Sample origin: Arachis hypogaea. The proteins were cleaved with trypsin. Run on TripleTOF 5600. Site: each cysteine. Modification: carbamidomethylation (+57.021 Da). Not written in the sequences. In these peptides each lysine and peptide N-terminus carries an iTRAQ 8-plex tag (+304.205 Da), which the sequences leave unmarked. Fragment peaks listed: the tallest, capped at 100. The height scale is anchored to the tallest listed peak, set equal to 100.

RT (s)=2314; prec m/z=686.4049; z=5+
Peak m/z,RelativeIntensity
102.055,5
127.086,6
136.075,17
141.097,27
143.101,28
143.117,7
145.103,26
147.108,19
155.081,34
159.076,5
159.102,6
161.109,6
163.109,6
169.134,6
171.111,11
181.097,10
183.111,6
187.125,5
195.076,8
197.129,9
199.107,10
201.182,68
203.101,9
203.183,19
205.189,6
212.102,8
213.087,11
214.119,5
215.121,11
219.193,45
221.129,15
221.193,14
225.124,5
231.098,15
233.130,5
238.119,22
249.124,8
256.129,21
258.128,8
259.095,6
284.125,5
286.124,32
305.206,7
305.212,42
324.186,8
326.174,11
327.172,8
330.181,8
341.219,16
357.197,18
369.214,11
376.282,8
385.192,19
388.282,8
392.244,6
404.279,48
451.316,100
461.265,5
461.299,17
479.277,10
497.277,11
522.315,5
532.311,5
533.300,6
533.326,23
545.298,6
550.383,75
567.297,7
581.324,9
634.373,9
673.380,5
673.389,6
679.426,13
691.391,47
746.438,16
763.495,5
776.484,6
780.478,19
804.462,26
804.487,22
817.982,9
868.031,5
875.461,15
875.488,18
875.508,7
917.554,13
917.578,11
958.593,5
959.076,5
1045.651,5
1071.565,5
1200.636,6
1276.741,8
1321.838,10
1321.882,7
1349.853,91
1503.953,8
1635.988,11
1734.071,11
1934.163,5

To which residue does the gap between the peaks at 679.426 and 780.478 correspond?
The distance between the peaks is 101.052, which fits the residue mass of threonine (T), 101.048.

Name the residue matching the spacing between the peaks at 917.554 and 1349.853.
The step is 432.299; lysine (K) with an iTRAQ 8-plex tag has residue mass 432.300 and matches it.

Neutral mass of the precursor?
Computed: 3426.988 Da. Method: (m/z − 1.00728) × 5.

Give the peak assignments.
| m/z | ion |
|---|---|
| 451.316 | y1 |
| 1349.853 | b7 |
| 550.383 | y2 |
| 404.279 | b1 |
| 691.391 | b4 |
| 305.212 | cleaved tag |
| 533.326 | b2 |
| 238.119 | internal PTG-H2O |
| 804.487 | b5 |
| 256.129 | internal PTG |
| 385.192 | internal PGMV |
| 780.478 | y4 |
| 917.554 | b6 |
| 679.426 | y3 |
| 1734.071 | b11 |
| 369.214 | internal PTGL |
| 817.982 | b10++ |
| 634.373 | b3 |
| 1276.741 | y9 |
| 1503.953 | b9 |
| 376.282 | a1 |
| 330.181 | internal MVV |
| 875.508 | y19+++ |
| 776.484 | a5 |
| 102.055 | imm. E |
| 959.076 | b13-NH3++ |
| 958.593 | b13-H2O++ |
| 673.380 | b4-H2O |
| 1934.163 | b13 |

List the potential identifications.
#1 VETGILKPGMVVTFAPTGLQTEVK (confidence 0.99)

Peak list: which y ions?
y1, y2, y3, y4, y9 and y19.

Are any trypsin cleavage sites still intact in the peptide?
It has none.